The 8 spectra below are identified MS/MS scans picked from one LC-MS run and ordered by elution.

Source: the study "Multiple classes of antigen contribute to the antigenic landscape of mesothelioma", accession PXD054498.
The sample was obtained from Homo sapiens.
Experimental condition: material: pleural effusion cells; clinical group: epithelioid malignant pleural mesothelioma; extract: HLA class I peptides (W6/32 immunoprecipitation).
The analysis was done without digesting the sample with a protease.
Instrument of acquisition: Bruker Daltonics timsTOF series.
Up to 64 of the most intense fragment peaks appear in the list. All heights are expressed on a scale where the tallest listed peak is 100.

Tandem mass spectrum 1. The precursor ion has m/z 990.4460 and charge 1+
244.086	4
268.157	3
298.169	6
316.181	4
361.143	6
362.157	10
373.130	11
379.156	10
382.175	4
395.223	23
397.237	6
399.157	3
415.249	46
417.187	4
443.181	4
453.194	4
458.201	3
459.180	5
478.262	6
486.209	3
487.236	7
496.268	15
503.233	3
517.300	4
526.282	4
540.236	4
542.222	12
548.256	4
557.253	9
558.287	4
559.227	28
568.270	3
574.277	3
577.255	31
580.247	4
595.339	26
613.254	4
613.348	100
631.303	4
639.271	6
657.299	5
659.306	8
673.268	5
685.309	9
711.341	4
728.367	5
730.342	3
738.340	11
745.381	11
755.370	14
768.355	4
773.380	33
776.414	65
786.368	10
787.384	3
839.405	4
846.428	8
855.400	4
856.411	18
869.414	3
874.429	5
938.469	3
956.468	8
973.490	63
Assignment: NEELAQTW [0.90]
Fragment matches:
244.086	4	b2
268.157	3	unknown
298.169	6	unknown
316.181	4	unknown
361.143	6	unknown
362.157	10	unknown
373.130	11	b3
379.156	10	unknown
382.175	4	unknown
395.223	23	unknown
397.237	6	unknown
399.157	3	unknown
415.249	46	unknown
417.187	4	unknown
443.181	4	unknown
453.194	4	unknown
458.201	3	unknown
459.180	5	unknown
478.262	6	unknown
486.209	3	b4
487.236	7	y4-H2O
496.268	15	unknown
503.233	3	unknown
517.300	4	unknown
526.282	4	unknown
540.236	4	b5-NH3
542.222	12	unknown
548.256	4	unknown
557.253	9	b5
558.287	4	unknown
559.227	28	unknown
568.270	3	unknown
574.277	3	unknown
577.255	31	unknown
580.247	4	unknown
595.339	26	unknown
613.254	4	unknown
613.348	100	unknown
631.303	4	unknown
639.271	6	unknown
657.299	5	unknown
659.306	8	unknown
673.268	5	unknown
685.309	9	b6
711.341	4	unknown
728.367	5	unknown
730.342	3	y6-NH3
738.340	11	unknown
745.381	11	unknown
755.370	14	unknown
768.355	4	b7-H2O
773.380	33	unknown
776.414	65	unknown
786.368	10	b7
787.384	3	b7 13C
839.405	4	unknown
846.428	8	unknown
855.400	4	unknown
856.411	18	unknown
869.414	3	unknown
874.429	5	unknown
938.469	3	unknown
956.468	8	unknown
973.490	63	unknown

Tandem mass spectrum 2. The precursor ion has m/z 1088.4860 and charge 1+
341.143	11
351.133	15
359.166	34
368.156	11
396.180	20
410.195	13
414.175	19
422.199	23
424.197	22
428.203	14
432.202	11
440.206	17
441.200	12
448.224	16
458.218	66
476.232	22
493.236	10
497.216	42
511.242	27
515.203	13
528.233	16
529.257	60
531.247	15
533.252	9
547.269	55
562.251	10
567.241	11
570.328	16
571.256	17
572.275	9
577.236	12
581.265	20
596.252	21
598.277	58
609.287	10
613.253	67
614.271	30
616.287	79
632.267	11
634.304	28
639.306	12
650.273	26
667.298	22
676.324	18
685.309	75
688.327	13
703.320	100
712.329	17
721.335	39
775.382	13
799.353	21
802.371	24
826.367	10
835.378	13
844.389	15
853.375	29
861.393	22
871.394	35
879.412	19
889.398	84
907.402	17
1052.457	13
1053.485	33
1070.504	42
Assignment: STTSVASSWY [0.99]
Fragment matches:
341.143	11	unknown
351.133	15	unknown
359.166	34	unknown
368.156	11	y2
396.180	20	unknown
410.195	13	unknown
414.175	19	unknown
422.199	23	unknown
424.197	22	unknown
428.203	14	unknown
432.202	11	unknown
440.206	17	unknown
441.200	12	unknown
448.224	16	unknown
458.218	66	b5-H2O
476.232	22	b5
493.236	10	unknown
497.216	42	unknown
511.242	27	unknown
515.203	13	unknown
528.233	16	unknown
529.257	60	b6-H2O
531.247	15	unknown
533.252	9	unknown
547.269	55	b6
562.251	10	unknown
567.241	11	unknown
570.328	16	unknown
571.256	17	unknown
572.275	9	unknown
577.236	12	unknown
581.265	20	unknown
596.252	21	unknown
598.277	58	unknown
609.287	10	unknown
613.253	67	y5
614.271	30	unknown
616.287	79	b7-H2O
632.267	11	unknown
634.304	28	b7
639.306	12	unknown
650.273	26	unknown
667.298	22	unknown
676.324	18	unknown
685.309	75	unknown
688.327	13	unknown
703.320	100	b8-H2O
712.329	17	y6
721.335	39	b8
775.382	13	unknown
799.353	21	y7
802.371	24	unknown
826.367	10	unknown
835.378	13	unknown
844.389	15	unknown
853.375	29	unknown
861.393	22	unknown
871.394	35	unknown
879.412	19	a9
889.398	84	b9-H2O
907.402	17	b9
1052.457	13	unknown
1053.485	33	unknown
1070.504	42	precursor-H2O

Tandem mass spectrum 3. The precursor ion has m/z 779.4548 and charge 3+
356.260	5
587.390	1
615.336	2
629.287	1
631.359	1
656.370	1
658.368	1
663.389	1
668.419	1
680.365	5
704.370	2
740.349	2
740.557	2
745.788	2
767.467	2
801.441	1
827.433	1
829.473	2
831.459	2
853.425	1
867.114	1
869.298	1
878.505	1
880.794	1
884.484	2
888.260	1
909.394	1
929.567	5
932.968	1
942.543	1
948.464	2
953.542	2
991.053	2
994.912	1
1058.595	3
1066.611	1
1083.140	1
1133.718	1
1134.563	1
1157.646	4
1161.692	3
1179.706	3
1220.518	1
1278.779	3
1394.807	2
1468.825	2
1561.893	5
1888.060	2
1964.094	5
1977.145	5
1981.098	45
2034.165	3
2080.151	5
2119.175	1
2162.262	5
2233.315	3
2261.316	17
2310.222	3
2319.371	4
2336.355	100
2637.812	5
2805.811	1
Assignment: KKVPQVSTPTLVEVSRNLGKVG [0.99]
Fragment matches:
356.260	5	b3
587.390	1	unknown
615.336	2	unknown
629.287	1	unknown
631.359	1	b12-NH3^2
656.370	1	unknown
658.368	1	unknown
663.389	1	unknown
668.419	1	unknown
680.365	5	unknown
704.370	2	unknown
740.349	2	unknown
740.557	2	unknown
745.788	2	unknown
767.467	2	b7
801.441	1	unknown
827.433	1	unknown
829.473	2	unknown
831.459	2	unknown
853.425	1	unknown
867.114	1	unknown
869.298	1	unknown
878.505	1	y17^2
880.794	1	unknown
884.484	2	unknown
888.260	1	unknown
909.394	1	unknown
929.567	5	y9
932.968	1	unknown
942.543	1	y18^2
948.464	2	unknown
953.542	2	unknown
991.053	2	y19^2
994.912	1	unknown
1058.595	3	y10
1066.611	1	b10
1083.140	1	unknown
1133.718	1	unknown
1134.563	1	unknown
1157.646	4	y11
1161.692	3	b11-H2O
1179.706	3	b11
1220.518	1	unknown
1278.779	3	b12
1394.807	2	unknown
1468.825	2	y14
1561.893	5	unknown
1888.060	2	unknown
1964.094	5	y19-NH3
1977.145	5	b18
1981.098	45	y19
2034.165	3	b19
2080.151	5	y20
2119.175	1	unknown
2162.262	5	b20
2233.315	3	a21
2261.316	17	b21
2310.222	3	unknown
2319.371	4	unknown
2336.355	100	precursor
2637.812	5	unknown
2805.811	1	unknown

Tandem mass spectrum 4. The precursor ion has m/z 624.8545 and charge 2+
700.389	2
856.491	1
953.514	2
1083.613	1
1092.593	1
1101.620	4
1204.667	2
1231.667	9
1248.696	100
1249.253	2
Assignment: RELSTLRNLF [0.90]
Fragment matches:
700.389	2	b6
856.491	1	b7
953.514	2	b8-NH3
1083.613	1	b9
1092.593	1	y9
1101.620	4	unknown
1204.667	2	unknown
1231.667	9	unknown
1248.696	100	precursor
1249.253	2	unknown

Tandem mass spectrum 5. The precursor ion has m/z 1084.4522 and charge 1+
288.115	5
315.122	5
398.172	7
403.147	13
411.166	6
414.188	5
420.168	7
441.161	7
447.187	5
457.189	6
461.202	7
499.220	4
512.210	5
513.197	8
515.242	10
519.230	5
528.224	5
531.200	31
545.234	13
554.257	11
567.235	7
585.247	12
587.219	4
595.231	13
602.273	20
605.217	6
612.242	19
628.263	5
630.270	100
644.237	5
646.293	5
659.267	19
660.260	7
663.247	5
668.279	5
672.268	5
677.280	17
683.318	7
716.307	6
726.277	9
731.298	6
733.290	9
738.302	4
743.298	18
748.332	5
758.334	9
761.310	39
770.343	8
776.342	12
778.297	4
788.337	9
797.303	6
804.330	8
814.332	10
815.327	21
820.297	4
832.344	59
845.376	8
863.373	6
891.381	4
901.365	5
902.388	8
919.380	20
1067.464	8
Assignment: DTADQVMASF [0.99]
Fragment matches:
288.115	5	b3
315.122	5	unknown
398.172	7	unknown
403.147	13	b4
411.166	6	unknown
414.188	5	unknown
420.168	7	unknown
441.161	7	unknown
447.187	5	unknown
457.189	6	unknown
461.202	7	unknown
499.220	4	unknown
512.210	5	unknown
513.197	8	b5-H2O
515.242	10	unknown
519.230	5	unknown
528.224	5	unknown
531.200	31	b5
545.234	13	unknown
554.257	11	y5
567.235	7	unknown
585.247	12	unknown
587.219	4	unknown
595.231	13	unknown
602.273	20	a6
605.217	6	unknown
612.242	19	unknown
628.263	5	unknown
630.270	100	b6
644.237	5	unknown
646.293	5	unknown
659.267	19	unknown
660.260	7	unknown
663.247	5	unknown
668.279	5	unknown
672.268	5	unknown
677.280	17	unknown
683.318	7	unknown
716.307	6	unknown
726.277	9	unknown
731.298	6	unknown
733.290	9	unknown
738.302	4	unknown
743.298	18	b7-H2O
748.332	5	unknown
758.334	9	unknown
761.310	39	b7
770.343	8	unknown
776.342	12	unknown
778.297	4	unknown
788.337	9	unknown
797.303	6	unknown
804.330	8	unknown
814.332	10	b8-H2O
815.327	21	b8-NH3
820.297	4	unknown
832.344	59	b8
845.376	8	unknown
863.373	6	unknown
891.381	4	a9
901.365	5	b9-H2O
902.388	8	unknown
919.380	20	b9
1067.464	8	unknown

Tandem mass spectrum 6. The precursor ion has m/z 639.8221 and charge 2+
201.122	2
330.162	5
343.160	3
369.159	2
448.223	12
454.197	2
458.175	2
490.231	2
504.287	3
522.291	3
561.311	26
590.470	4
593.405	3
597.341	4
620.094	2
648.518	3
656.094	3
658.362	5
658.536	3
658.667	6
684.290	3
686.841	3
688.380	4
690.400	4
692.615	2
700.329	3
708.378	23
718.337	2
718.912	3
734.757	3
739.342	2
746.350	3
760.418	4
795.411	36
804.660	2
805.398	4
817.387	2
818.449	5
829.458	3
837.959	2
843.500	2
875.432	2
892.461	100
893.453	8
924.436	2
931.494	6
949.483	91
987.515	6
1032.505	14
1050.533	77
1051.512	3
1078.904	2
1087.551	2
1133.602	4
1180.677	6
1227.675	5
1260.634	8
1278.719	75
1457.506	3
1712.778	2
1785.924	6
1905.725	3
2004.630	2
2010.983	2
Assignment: DITGPSFIRSW [0.99]
Fragment matches:
201.122	2	a2
330.162	5	b3
343.160	3	int(TGPS)
369.159	2	unknown
448.223	12	y3
454.197	2	unknown
458.175	2	unknown
490.231	2	unknown
504.287	3	int(SFIR)
522.291	3	unknown
561.311	26	y4
590.470	4	unknown
593.405	3	unknown
597.341	4	unknown
620.094	2	unknown
648.518	3	unknown
656.094	3	unknown
658.362	5	unknown
658.536	3	unknown
658.667	6	unknown
684.290	3	unknown
686.841	3	unknown
688.380	4	int(PSFIRS)
690.400	4	unknown
692.615	2	unknown
700.329	3	b7-H2O
708.378	23	y5
718.337	2	b7
718.912	3	unknown
734.757	3	unknown
739.342	2	unknown
746.350	3	unknown
760.418	4	unknown
795.411	36	y6
804.660	2	unknown
805.398	4	unknown
817.387	2	unknown
818.449	5	unknown
829.458	3	unknown
837.959	2	unknown
843.500	2	unknown
875.432	2	y7-NH3
892.461	100	y7
893.453	8	y7 13C
924.436	2	unknown
931.494	6	unknown
949.483	91	y8
987.515	6	b9
1032.505	14	unknown
1050.533	77	y9
1051.512	3	unknown
1078.904	2	unknown
1087.551	2	unknown
1133.602	4	unknown
1180.677	6	unknown
1227.675	5	unknown
1260.634	8	unknown
1278.719	75	unknown
1457.506	3	unknown
1712.778	2	unknown
1785.924	6	unknown
1905.725	3	unknown
2004.630	2	unknown
2010.983	2	unknown

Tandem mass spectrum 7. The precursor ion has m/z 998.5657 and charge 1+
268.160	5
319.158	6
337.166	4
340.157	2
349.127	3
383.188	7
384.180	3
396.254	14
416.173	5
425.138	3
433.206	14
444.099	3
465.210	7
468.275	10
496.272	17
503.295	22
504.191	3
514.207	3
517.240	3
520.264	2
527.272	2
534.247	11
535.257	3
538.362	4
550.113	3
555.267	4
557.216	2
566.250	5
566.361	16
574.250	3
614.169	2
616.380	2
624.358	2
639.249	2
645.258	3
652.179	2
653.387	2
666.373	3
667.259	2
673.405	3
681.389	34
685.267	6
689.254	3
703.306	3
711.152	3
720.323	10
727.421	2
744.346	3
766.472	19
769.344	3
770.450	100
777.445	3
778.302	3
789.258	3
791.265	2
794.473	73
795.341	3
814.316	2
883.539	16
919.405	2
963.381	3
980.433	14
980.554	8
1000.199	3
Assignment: DLPGIKGLW [0.99]
Fragment matches:
268.160	5	int(LPG)
319.158	6	unknown
337.166	4	unknown
340.157	2	unknown
349.127	3	unknown
383.188	7	b4
384.180	3	unknown
396.254	14	int(PGIK)
416.173	5	unknown
425.138	3	unknown
433.206	14	unknown
444.099	3	unknown
465.210	7	unknown
468.275	10	a5
496.272	17	b5
503.295	22	y4
504.191	3	unknown
514.207	3	unknown
517.240	3	unknown
520.264	2	unknown
527.272	2	unknown
534.247	11	unknown
535.257	3	unknown
538.362	4	unknown
550.113	3	unknown
555.267	4	unknown
557.216	2	unknown
566.250	5	unknown
566.361	16	int(PGIKGL)
574.250	3	unknown
614.169	2	unknown
616.380	2	y5
624.358	2	b6
639.249	2	unknown
645.258	3	unknown
652.179	2	unknown
653.387	2	a7
666.373	3	unknown
667.259	2	unknown
673.405	3	y6
681.389	34	b7
685.267	6	unknown
689.254	3	unknown
703.306	3	unknown
711.152	3	unknown
720.323	10	unknown
727.421	2	unknown
744.346	3	unknown
766.472	19	a8
769.344	3	unknown
770.450	100	y7
777.445	3	b8-NH3
778.302	3	unknown
789.258	3	unknown
791.265	2	unknown
794.473	73	b8
795.341	3	unknown
814.316	2	unknown
883.539	16	y8
919.405	2	unknown
963.381	3	unknown
980.433	14	unknown
980.554	8	precursor-H2O
1000.199	3	unknown

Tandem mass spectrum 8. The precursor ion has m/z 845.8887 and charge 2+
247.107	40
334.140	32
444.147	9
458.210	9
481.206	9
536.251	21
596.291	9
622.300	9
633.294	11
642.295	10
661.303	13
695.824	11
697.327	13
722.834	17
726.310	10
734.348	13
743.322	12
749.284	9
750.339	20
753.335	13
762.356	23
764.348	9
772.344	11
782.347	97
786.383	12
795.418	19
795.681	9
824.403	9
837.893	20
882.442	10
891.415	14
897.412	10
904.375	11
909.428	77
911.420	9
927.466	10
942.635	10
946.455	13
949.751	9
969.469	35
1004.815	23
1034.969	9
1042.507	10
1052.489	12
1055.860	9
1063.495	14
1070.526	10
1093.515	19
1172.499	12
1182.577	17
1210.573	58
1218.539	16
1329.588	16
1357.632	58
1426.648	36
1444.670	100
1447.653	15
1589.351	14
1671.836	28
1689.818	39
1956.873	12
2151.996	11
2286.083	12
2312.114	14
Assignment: DTASTGKTFPGFFSPM [0.90]
Fragment matches:
247.107	40	y2
334.140	32	y3
444.147	9	unknown
458.210	9	unknown
481.206	9	y4
536.251	21	int(PGFFS)
596.291	9	unknown
622.300	9	unknown
633.294	11	int(PGFFSP)
642.295	10	unknown
661.303	13	b7
695.824	11	unknown
697.327	13	unknown
722.834	17	b14^2
726.310	10	unknown
734.348	13	unknown
743.322	12	unknown
749.284	9	unknown
750.339	20	unknown
753.335	13	unknown
762.356	23	b8
764.348	9	unknown
772.344	11	unknown
782.347	97	y7
786.383	12	unknown
795.418	19	unknown
795.681	9	unknown
824.403	9	unknown
837.893	20	unknown
882.442	10	unknown
891.415	14	b9-H2O
897.412	10	unknown
904.375	11	unknown
909.428	77	b9
911.420	9	unknown
927.466	10	unknown
942.635	10	unknown
946.455	13	unknown
949.751	9	unknown
969.469	35	unknown
1004.815	23	unknown
1034.969	9	unknown
1042.507	10	unknown
1052.489	12	unknown
1055.860	9	unknown
1063.495	14	b11
1070.526	10	unknown
1093.515	19	unknown
1172.499	12	unknown
1182.577	17	a12
1210.573	58	b12
1218.539	16	unknown
1329.588	16	unknown
1357.632	58	b13
1426.648	36	b14-H2O
1444.670	100	b14
1447.653	15	unknown
1589.351	14	unknown
1671.836	28	unknown
1689.818	39	unknown
1956.873	12	unknown
2151.996	11	unknown
2286.083	12	unknown
2312.114	14	unknown